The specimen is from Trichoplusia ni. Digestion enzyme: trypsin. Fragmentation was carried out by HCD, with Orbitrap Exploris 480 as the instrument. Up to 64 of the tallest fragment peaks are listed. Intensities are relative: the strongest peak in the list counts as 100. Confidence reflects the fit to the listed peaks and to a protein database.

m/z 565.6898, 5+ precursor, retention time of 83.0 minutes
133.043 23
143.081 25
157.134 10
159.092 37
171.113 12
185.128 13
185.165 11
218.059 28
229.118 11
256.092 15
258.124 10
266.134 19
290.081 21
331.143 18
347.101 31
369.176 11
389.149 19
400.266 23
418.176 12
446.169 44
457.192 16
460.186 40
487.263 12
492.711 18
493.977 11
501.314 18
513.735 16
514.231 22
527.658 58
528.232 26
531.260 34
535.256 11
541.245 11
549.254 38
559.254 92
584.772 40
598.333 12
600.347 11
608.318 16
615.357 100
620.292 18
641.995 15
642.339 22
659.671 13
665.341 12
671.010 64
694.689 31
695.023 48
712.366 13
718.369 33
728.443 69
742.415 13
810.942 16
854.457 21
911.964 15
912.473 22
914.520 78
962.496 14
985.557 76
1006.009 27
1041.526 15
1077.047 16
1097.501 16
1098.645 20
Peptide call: IGC(cam)EVIAASTDSHFTHLAWINTPRK
Confidence in the match: secure
Chemical formula: C125H194N36O37S | Precursor mass error: -0.0 ppm | Species: Trichoplusia ni | Measured neutral mass: 2823.413 Da
Labelled peaks: 133.04 imm(C(cam)); 143.08 int AA; 157.13 int IA-CO; 159.09 imm(W); 171.11 b2; 185.13 int IA; 218.06 int GC(cam); 229.12 int EV; 258.12 int AW; 290.08 int C(cam)E; 331.14 b3; 347.10 int GC(cam)E; 389.15 int C(cam)EV; 400.27 y3; 446.17 int GC(cam)EV; 460.19 b4; 501.31 y4; 531.26 a5; 541.25 b5-H2O; 559.25 b5; 598.33 y5-NH3; 608.32 y15 3+; 615.36 y5; 642.00 y16 3+; 671.01 y17 3+; 694.69 y18 3+; 695.02 y18 3+ isotope; 718.37 y19 3+; 728.44 y6; 742.42 y12 2+; 810.94 y13 2+; 854.46 y14 2+; 911.96 y15 2+; 912.47 y15 2+ isotope; 914.52 y7; 962.50 y16 2+; 985.56 y8; 1006.01 y17 2+; 1041.53 y18 2+; 1077.05 y19 2+; 1098.65 y9